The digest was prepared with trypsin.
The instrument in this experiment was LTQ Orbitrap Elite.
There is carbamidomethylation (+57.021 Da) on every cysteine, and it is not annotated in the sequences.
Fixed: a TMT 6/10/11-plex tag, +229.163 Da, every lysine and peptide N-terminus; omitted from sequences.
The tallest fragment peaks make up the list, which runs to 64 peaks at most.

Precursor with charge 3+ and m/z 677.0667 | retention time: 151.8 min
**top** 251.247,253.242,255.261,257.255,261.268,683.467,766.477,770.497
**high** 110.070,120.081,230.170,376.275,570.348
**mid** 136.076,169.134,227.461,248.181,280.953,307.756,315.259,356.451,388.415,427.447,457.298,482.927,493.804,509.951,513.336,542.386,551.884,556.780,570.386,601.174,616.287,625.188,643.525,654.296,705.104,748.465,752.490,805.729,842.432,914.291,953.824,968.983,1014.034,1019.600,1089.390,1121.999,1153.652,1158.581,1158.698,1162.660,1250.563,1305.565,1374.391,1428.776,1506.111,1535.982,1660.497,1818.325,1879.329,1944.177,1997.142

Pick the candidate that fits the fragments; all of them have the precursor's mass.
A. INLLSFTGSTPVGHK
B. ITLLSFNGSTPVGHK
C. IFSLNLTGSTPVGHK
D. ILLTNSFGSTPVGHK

A: INLLSFTGSTPVGHK. Counting the matched b and y ions gives 9 for A, 5 for B, 5 for C and 5 for D.

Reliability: almost certain, 99%
Peaks accounted for: 376.28 [y1] | 513.34 [y2] | 570.35 [y3] | 766.48 [y5] | 457.30 [b2] | 570.39 [b3] | 683.47 [b4] | 770.50 [b5] | 1162.66 [b9] | 752.49 [b5-H2O] | 315.26 [a1] | 542.39 [a3] | 110.07 [H immonium] | 120.08 [F immonium] | 230.17 [tag ion]